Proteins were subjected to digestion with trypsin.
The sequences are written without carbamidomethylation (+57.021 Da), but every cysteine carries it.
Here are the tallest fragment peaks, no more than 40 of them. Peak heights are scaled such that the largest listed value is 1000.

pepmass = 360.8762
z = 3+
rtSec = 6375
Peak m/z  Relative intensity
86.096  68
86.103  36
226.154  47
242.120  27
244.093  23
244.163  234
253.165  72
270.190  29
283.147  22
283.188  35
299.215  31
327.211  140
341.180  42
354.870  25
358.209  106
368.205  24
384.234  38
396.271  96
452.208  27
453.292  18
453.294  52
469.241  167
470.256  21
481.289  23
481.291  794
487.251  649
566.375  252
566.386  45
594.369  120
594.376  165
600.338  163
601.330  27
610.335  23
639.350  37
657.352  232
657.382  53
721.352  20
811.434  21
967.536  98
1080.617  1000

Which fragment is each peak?
244.16 is y2 | 358.21 is y3 | 487.25 is y4 | 600.34 is y5 | 657.35 is y6 | 811.43 is y8 | 967.54 is y9 | 270.19 is b2 | 327.21 is b3 | 481.29 is b5 | 594.37 is b6 | 226.15 is y2-18 | 341.18 is y3-17 | 469.24 is y4-18 | 639.35 is y6-18 | 253.17 is b2-17 | 299.22 is a3 | 453.29 is a5 | 566.38 is a6 | 354.87 is precursor-18^3 | 1080.62 is precursor | 244.09 is int. EN | 368.21 is int. RGPG | 86.10 is L/I immonium

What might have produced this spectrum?
LRGPGLENPK (very strong)

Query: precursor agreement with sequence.
The m/z calculates to 360.8769, so the error is -1.8 ppm.

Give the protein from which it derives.
Aspartate--tRNA(Asp/Asn) ligase (aspS, A0AB74KME1, Helicobacter pylori), residues 76 to 85.